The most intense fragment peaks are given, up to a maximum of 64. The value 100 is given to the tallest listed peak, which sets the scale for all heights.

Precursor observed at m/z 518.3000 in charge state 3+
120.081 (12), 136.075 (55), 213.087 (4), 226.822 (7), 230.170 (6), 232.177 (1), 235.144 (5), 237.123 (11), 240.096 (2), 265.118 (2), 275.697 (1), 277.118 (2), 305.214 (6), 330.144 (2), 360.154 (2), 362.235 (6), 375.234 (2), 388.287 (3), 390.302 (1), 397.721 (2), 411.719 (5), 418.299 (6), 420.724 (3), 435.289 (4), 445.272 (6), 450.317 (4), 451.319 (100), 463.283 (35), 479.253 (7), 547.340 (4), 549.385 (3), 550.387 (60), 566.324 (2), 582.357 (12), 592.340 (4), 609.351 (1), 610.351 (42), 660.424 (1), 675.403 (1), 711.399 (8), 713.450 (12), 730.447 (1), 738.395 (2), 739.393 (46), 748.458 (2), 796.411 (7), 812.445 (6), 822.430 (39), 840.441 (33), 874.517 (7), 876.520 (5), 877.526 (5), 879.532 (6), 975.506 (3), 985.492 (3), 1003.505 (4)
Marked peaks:
451.319: y1
550.387: y2
275.697: y2++
713.450: y3
362.235: b1
463.283: b2
610.351: b3
739.393: b4
840.441: b5
1003.505: b6
445.272: b2-H2O
592.340: b3-H2O
822.430: b5-H2O
985.492: b6-H2O
435.289: a2
582.357: a3
711.399: a4
812.445: a5
975.506: a6
237.123: internal TY-CO
265.118: internal TY
277.118: internal FE
120.081: imm. F
136.075: imm. Y
305.214: whole tag
Match: (+304.21)-GTFETYVK(+304.21)
Certainty: 0.99
Formula: C60[13C]14H115N11[15N]4O20
Precursor mass error: -0.8 ppm
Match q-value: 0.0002
Neutral mass: 1551.878 Da

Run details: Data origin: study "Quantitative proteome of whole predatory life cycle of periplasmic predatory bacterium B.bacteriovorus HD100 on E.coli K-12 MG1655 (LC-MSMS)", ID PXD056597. The sample material stems from Bdellovibrio bacteriovorus HD100. The sample: strain: HD100 and K-12 MG1655; material: cell pellet; genotype: wild type; medium: Ca/HEPES buffer. Proteins were cut into peptides with trypsin. Recorded on Orbitrap Fusion Lumos.